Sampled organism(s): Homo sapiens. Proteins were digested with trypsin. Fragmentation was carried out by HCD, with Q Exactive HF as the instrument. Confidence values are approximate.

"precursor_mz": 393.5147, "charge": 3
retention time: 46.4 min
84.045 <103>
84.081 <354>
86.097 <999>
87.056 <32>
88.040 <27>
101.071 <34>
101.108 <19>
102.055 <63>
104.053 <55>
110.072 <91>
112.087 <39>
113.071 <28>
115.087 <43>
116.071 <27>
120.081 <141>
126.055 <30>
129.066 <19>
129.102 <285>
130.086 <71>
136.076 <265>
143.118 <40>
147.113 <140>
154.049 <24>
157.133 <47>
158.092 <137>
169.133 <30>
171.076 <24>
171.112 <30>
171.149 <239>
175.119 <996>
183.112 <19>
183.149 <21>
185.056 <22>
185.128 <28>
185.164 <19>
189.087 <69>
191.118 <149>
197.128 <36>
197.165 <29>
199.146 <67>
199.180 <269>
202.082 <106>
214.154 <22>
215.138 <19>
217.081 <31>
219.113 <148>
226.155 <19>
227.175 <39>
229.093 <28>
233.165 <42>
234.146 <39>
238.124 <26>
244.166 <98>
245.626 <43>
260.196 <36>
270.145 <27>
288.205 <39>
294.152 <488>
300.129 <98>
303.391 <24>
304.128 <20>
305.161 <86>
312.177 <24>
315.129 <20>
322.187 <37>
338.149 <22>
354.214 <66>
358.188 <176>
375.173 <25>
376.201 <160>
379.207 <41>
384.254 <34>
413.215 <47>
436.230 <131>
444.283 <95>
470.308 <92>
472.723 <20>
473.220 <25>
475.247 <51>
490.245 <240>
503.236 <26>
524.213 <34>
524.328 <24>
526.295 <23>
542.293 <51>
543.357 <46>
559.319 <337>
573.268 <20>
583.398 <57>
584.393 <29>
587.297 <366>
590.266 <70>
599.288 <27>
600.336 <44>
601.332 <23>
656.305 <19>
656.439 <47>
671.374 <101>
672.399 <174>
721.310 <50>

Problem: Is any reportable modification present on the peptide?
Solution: No, none.

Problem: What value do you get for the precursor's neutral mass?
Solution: 1177.522 Da, from (m/z − 1.00728) × 3.

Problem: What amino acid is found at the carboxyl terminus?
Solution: Residue: arginine (R).

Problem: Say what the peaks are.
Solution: immonium E-H2O at 84.045, immonium L/I at 86.097, immonium D at 88.040, immonium Q at 101.071, immonium E at 102.055, immonium M at 104.053, immonium H at 110.072, immonium R-NH3 at 112.087, immonium Y at 136.076, y1-NH3 at 158.092, y1 at 175.119, a2 at 189.087, b2 at 217.081, y3++ at 238.124, y2 at 312.177, y7-H2O++ at 472.723, y7-NH3++ at 473.220, y3 at 475.247, y4 at 590.266, y5 at 721.310

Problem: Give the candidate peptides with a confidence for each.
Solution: SEQLMDYHR, very high

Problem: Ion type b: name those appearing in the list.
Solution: b2.

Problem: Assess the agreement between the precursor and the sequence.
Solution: Error in ppm: +3.1 (calculated m/z 393.5135).

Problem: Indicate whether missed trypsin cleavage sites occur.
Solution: Count: 0.